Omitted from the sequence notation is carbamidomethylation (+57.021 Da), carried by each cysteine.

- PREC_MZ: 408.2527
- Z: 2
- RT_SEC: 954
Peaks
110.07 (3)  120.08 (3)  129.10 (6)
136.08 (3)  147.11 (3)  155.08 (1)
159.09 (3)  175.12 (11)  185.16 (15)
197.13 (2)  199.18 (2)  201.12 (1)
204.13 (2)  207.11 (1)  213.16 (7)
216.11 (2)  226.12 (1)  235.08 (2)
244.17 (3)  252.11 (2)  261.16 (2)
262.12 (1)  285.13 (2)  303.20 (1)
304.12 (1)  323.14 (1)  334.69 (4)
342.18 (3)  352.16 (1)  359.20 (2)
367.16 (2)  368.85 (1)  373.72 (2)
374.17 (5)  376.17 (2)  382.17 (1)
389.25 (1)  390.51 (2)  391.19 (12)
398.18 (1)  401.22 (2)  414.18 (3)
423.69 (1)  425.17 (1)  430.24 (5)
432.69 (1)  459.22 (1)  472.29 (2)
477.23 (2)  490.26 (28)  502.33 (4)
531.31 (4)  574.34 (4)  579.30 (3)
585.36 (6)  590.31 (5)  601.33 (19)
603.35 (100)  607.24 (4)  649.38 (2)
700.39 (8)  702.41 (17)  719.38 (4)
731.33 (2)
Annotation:
- 175.12: y1 +R
- 391.19: y3 +TD
- 490.26: y4 +V
- 603.35: y5 +I
- 213.16: b2 +LV
- 374.17: y3-NH3
- 185.16: a2
- 201.12: int(VT)
Proposed peptides:
#1 LVIVTDR - very likely, 95%
Modified residues: none
Formula: C36H66N10O11
Theoretical neutral mass: 814.4913 Da
Precursor error: -0.5 ppm
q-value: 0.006
Measured neutral mass: 814.491 Da

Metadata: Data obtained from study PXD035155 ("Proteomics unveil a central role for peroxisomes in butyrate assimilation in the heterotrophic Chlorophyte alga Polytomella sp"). Origin (species): Polytomella sp. SAG 198.80. Recorded for this sample: strain: SAG 198.80; material: cells; medium: HBP medium with butyrate (1 gC/L); time: exponential growth phase. Protease: trypsin. Acquired on Q Exactive HF.